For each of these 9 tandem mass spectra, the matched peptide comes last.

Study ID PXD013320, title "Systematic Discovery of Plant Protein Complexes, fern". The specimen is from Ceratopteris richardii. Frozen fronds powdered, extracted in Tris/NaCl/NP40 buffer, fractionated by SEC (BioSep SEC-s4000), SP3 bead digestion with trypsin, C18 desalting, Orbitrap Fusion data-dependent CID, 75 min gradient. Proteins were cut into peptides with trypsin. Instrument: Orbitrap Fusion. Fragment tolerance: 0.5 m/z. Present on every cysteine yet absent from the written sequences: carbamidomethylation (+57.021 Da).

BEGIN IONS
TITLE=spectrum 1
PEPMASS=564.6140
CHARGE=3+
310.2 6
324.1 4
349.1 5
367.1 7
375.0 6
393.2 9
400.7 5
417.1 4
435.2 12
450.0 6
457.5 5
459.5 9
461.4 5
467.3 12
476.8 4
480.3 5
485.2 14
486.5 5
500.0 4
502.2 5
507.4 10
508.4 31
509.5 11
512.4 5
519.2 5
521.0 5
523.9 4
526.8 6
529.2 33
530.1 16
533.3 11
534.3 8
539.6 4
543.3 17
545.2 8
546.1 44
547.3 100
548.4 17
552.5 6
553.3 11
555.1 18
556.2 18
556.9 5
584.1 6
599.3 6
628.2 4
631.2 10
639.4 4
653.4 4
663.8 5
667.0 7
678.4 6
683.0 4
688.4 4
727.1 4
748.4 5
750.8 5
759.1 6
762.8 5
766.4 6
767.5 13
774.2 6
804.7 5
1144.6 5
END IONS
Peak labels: 435.2 y3, 748.4 y6, 459.5 y8^2+, 767.5 y14^2+, 546.1 b6, 774.2 b8, 508.4 b11^2+, 1144.6 b12, 529.2 b6-NH3, 631.2 y11^2+ or a7, 530.1 b6-NH3 iso1
Candidate peptides: {"ASDSANLDAVAELLM(ox)R": 0.90}
Calculated monoisotopic mass: 1690.8196 Da
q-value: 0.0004

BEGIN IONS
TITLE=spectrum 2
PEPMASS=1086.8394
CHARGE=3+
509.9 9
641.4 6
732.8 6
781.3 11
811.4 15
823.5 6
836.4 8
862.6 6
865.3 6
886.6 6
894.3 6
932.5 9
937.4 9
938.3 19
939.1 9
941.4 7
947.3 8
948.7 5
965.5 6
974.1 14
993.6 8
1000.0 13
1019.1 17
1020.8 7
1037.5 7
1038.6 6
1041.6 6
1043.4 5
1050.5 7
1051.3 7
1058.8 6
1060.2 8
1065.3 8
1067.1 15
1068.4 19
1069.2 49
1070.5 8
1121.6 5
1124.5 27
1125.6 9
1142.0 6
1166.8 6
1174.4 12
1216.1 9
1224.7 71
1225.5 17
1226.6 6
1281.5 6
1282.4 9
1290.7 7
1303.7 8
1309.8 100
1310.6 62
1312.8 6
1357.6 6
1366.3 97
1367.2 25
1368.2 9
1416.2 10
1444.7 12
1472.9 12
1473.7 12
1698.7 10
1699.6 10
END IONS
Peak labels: 932.5 y8, 974.1 y17^2+, 1067.1 y19^2+, 1124.5 y20^2+, 1174.4 y21^2+, 1224.7 y22^2+, 1309.8 y24^2+, 1366.3 y25^2+, 1444.7 y27^2+, 1472.9 y28^2+, 641.4 b7, 811.4 b9, 1312.8 b14, 1698.7 b17, 836.4 y15-H2O^2+, 993.6 b11-H2O, 1699.6 b17 iso1
Candidate peptides: {"ADQGGVIGITVDGEWAEPLTDSDDDKEAAQR": 0.90}
Calculated monoisotopic mass: 3257.4960 Da
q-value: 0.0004

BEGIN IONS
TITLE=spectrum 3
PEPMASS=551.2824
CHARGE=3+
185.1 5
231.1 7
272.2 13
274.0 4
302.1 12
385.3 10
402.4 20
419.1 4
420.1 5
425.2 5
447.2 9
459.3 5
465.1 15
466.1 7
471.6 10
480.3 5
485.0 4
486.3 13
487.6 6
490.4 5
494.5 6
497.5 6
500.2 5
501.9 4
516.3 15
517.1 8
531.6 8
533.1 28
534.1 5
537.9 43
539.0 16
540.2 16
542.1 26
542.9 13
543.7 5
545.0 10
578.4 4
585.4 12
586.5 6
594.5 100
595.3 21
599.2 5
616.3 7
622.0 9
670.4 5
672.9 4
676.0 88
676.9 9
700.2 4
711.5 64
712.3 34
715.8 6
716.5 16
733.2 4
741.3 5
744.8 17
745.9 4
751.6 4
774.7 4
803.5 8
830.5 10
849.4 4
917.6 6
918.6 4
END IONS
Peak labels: 803.5 y7, 402.4 y7^2+, 480.3 y8^2+, 537.9 y9^2+, 594.5 y10^2+, 676.0 y11^2+, 711.5 y12^2+, 231.1 b2, 302.1 b3, 465.1 b4, 578.4 b5, 849.4 b7, 425.2 b7^2+, 585.4 y10-H2O^2+, 447.2 b4-H2O
Candidate peptides: {"DDAYLDRPALEFVK": 0.90}
Calculated monoisotopic mass: 1650.8253 Da
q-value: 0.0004

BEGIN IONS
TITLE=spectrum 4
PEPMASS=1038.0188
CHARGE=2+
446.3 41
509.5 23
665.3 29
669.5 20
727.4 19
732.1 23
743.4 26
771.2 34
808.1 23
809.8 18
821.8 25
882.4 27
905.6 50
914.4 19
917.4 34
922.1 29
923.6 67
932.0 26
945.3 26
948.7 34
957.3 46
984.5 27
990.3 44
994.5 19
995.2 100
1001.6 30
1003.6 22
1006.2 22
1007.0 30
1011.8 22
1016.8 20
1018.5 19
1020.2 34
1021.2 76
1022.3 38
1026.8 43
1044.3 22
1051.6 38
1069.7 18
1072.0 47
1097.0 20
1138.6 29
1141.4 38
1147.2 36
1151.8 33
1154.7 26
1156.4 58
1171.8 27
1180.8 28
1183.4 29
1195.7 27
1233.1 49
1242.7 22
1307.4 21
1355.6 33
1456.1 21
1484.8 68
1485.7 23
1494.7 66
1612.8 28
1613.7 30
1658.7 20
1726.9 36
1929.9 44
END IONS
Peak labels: 905.6 y9, 1612.8 y16, 932.0 y18^2+, 1069.7 b10, 1051.6 b10-H2O, 1613.7 y16 iso1
Candidate peptides: {"VLHLEEGGSFTSSGADDILK": 0.90}
Calculated monoisotopic mass: 2074.0219 Da
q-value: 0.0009

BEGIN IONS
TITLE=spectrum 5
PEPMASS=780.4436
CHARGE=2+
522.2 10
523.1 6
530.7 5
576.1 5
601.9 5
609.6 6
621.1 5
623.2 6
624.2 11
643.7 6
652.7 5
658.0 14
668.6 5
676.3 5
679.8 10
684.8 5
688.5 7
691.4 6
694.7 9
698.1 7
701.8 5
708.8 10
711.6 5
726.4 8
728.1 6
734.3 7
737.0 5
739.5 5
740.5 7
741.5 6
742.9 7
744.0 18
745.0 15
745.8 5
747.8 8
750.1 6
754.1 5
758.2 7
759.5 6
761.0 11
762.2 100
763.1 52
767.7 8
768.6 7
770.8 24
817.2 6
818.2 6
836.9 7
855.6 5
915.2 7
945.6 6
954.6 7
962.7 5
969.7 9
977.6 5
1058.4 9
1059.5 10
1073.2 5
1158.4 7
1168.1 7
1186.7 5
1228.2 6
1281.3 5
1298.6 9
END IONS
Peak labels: 945.6 y8, 1058.4 y9, 1298.6 b12, 726.4 b7-NH3
Candidate peptides: {"ALAFVLQNQSLIDK": 0.90}
Calculated monoisotopic mass: 1558.8719 Da
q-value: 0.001

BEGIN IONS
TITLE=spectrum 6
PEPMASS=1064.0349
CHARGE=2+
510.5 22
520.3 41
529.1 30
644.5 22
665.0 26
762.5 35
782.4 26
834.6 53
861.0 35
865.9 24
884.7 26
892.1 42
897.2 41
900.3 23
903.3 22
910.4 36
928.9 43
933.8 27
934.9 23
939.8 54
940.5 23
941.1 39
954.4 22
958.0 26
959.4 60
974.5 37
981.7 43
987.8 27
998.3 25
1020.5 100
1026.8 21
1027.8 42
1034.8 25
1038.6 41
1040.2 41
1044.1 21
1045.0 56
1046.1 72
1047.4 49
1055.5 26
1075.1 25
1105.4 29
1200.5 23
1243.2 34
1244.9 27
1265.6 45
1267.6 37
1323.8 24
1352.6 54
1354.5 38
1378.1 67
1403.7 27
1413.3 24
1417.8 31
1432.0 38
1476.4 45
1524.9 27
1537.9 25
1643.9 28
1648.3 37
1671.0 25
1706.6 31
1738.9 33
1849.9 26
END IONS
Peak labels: 520.3 y4, 782.4 y6, 910.4 y7, 1038.6 y8, 1265.6 y11, 1352.6 y12, 762.5 y14^2+, 834.6 y16^2+, 1738.9 y17, 1706.6 b17, 1200.5 b13-NH3
Candidate peptides: {"QFLASGGNSGGLQQFDVFVR": 0.99}
Calculated monoisotopic mass: 2126.0545 Da
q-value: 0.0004

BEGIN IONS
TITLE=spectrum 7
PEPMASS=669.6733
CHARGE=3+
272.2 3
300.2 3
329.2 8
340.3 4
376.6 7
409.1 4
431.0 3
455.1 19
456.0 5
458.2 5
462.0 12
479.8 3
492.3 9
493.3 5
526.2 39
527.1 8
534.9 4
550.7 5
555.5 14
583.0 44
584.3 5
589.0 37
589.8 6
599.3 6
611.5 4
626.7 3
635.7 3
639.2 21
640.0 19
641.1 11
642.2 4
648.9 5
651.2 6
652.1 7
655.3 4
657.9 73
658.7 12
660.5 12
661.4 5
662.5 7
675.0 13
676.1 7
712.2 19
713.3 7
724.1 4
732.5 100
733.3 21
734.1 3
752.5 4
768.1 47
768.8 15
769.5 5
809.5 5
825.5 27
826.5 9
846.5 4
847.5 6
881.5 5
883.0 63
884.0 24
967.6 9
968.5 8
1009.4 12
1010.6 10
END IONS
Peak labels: 462.0 y9^2+, 583.0 y11^2+, 639.2 y12^2+, 675.0 y13^2+, 732.5 y14^2+, 768.1 y15^2+, 883.0 y17^2+, 589.0 y17^3+, 847.5 y8-H2O, 455.1 b4-H2O, 712.2 b7-H2O, 526.2 y10^2+ or b5-H2O, 825.5 y16^2+ or b15^2+, 456.0 b4-H2O iso1, 713.3 b7-H2O iso1
Candidate peptides: {"EIDDADALIEGIHEKPGGK": 0.99}
Calculated monoisotopic mass: 2005.9956 Da
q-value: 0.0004

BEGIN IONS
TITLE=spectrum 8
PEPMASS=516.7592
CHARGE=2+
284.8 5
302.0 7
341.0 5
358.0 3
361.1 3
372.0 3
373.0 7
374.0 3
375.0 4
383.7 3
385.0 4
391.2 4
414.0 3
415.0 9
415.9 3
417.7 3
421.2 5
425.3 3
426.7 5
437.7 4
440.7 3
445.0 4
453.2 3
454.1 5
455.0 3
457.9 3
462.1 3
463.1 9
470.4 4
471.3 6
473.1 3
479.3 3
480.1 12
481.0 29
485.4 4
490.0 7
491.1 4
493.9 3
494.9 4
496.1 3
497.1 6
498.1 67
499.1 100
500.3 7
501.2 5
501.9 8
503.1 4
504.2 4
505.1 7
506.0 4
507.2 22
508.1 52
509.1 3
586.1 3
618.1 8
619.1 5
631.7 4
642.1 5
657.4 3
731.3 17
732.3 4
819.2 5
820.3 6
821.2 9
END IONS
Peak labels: 490.0 y4, 618.1 y5, 731.3 y6, 302.0 b2, 415.0 b3, 473.1 y4-NH3, 415.9 b3 iso1, 732.3 y6 iso1
Candidate peptides: {"WDIQVTDR": 0.90}
Calculated monoisotopic mass: 1031.5036 Da
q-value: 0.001

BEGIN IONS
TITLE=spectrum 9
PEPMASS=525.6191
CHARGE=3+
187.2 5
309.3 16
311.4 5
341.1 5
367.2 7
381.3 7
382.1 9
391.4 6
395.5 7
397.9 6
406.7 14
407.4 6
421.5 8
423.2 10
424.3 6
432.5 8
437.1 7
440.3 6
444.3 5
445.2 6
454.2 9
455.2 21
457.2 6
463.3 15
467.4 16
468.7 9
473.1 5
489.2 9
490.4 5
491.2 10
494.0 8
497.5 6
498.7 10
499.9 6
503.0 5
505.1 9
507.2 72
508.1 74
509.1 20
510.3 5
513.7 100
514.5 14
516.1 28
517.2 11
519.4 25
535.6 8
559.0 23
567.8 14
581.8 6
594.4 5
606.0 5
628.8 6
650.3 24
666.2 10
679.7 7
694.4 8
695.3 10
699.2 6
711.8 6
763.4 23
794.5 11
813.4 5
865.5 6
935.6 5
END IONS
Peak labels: 650.3 y6, 763.4 y7, 382.1 y7^2+, 935.6 y9, 468.7 y9^2+, 567.8 y11^2+, 406.7 b8^2+, 463.3 b9^2+, 559.0 y11-H2O^2+, 423.2 b4-H2O, 794.5 b8-H2O
Candidate peptides: {"EPTLAQATLDGFLAK": 0.90}
Calculated monoisotopic mass: 1573.8352 Da
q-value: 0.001